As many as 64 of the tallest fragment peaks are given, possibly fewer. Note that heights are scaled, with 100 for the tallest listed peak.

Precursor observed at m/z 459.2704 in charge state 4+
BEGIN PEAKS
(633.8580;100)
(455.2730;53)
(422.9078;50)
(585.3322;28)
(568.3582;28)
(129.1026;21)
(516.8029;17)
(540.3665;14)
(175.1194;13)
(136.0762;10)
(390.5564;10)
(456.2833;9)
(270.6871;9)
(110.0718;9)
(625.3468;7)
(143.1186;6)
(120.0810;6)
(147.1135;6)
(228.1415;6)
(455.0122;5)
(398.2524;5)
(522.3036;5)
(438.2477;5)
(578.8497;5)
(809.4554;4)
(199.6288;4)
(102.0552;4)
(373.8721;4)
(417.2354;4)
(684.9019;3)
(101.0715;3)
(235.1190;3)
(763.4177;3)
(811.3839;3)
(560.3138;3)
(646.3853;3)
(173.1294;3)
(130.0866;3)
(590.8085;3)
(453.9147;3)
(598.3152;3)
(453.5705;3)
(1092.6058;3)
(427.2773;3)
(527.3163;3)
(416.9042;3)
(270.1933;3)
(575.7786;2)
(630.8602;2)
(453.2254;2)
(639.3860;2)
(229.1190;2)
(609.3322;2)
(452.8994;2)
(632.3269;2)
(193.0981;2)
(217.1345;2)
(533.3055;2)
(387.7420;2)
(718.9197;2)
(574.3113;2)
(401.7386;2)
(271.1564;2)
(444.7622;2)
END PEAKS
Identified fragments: [(175.1194, "y1"), (763.4177, "y6"), (516.8029, "y8 2+"), (585.3322, "y9 2+"), (390.5564, "y9 3+"), (633.8580, "y10 2+"), (422.9078, "y10 3+"), (270.1933, "b2"), (398.2524, "b3"), (199.6288, "b3 2+"), (455.2730, "b4"), (228.1415, "b4 2+"), (568.3582, "b5"), (401.7386, "b7 2+"), (684.9019, "b12 2+"), (625.3468, "y10-NH3 2+"), (438.2477, "b4-NH3"), (427.2773, "a4"), (540.3665, "a5"), (455.0122, "precursor-NH3 4+"), (235.1190, "PH internal"), (101.0715, "immonium Q"), (102.0552, "immonium E"), (110.0718, "immonium H"), (136.0762, "immonium Y")]
Leading candidate: RIQGIPHLRPAEYKR - 99%
Modified residues: none; Elemental formula: C82H136N28O20; Theoretical neutral mass: 1833.0486 Da; Precursor mass error: +2.1 ppm; Stretches of unproven order: R1-I2, L8-R9, P10-E12, Y13-K14

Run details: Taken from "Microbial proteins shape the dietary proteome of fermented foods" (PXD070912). The protein sample was treated with trypsin for digestion. Spectra from Orbitrap Exploris 480, fragmentation method HCD.